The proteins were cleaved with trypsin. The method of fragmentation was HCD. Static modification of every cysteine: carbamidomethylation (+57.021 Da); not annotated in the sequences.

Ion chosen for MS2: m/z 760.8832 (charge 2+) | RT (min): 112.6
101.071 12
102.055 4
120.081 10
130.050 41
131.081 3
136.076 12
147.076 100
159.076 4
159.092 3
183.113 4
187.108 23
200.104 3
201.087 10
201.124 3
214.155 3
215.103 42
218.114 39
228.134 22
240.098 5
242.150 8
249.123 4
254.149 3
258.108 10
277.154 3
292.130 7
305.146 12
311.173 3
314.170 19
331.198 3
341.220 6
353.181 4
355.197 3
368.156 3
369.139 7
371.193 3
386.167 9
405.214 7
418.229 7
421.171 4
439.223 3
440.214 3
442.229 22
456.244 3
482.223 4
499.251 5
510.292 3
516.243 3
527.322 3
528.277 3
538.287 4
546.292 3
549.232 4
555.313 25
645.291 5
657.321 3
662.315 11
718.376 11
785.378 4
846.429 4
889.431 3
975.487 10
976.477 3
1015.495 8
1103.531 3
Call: DVVQLYQEQLSAQ
Estimated probability: 99%
Not ruled out: -
Monoisotopic mass: 1519.7518 Da; Mass error: +0.0 ppm; Bond coverage: 11 of 12; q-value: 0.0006; Precursor neutral mass: 1519.752 Da; Cleavage: one end was not made by the enzyme
Marked peaks:
m/z 147.076: y1+
m/z 215.103: b2+
m/z 130.050: y1-NH3+
m/z 218.114: y2+
m/z 555.313: b5+
m/z 187.108: a2+
m/z 228.134: internal VQ
m/z 442.229: b4+
m/z 314.170: b3+
m/z 101.071: immonium Q
m/z 136.076: immonium Y
m/z 305.146: y3+
m/z 718.376: b6+
m/z 258.108: internal QE
m/z 201.087: y2-NH3+
m/z 386.167: internal QEQ
m/z 242.150: internal QL
m/z 292.130: internal YQ
m/z 405.214: internal QLY
m/z 418.229: y4+
m/z 341.220: internal VQL
m/z 499.251: internal QEQL
m/z 240.098: internal QE-H2O
m/z 102.055: immonium E
m/z 549.232: internal YQEQ
m/z 785.378: y7-H2O+
m/z 159.076: internal SA
m/z 538.287: b5-NH3+
m/z 421.171: internal YQE
m/z 846.429: b7+
m/z 183.113: internal LS-H2O
m/z 353.181: internal EQL-H2O
m/z 214.155: internal QL-CO
m/z 546.292: y5+
m/z 1103.531: b9+
m/z 527.322: a5+
m/z 201.124: internal LS
m/z 277.154: internal LY
m/z 371.193: internal EQL
m/z 131.081: internal SA-CO
m/z 657.321: y6-H2O+
m/z 528.277: y5-H2O+
m/z 200.104: y2-H2O+
m/z 368.156: internal QEQ-H2O